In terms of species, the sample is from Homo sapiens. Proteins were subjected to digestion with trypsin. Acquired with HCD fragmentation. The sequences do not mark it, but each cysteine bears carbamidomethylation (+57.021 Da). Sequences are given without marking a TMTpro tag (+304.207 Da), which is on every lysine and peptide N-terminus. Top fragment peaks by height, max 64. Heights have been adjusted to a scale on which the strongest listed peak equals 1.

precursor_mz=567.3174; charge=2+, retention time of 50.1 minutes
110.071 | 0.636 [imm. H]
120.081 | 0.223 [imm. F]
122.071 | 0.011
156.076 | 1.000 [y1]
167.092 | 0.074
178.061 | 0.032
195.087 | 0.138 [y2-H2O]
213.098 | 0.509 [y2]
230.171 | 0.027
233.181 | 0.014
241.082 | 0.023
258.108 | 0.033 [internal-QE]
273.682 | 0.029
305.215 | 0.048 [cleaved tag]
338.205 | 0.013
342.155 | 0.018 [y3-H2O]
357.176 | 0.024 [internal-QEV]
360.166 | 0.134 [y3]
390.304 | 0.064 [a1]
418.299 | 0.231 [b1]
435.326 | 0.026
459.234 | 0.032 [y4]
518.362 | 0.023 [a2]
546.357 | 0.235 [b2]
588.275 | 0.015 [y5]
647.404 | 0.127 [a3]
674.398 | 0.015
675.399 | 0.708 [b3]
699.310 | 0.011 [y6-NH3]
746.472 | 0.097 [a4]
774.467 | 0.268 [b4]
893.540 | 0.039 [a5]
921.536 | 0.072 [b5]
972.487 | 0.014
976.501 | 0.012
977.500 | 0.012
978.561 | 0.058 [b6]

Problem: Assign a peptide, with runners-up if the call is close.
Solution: LQEVFGH 0.99

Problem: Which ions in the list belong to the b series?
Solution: b1, b2, b3, b4, b5 and b6.

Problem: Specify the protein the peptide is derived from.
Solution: Arginine--tRNA ligase, cytoplasmic (RARS1, P54136), residues 80 to 86.

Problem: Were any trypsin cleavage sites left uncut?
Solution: No.

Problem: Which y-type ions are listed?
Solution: y1, y2, y3, y4 and y5.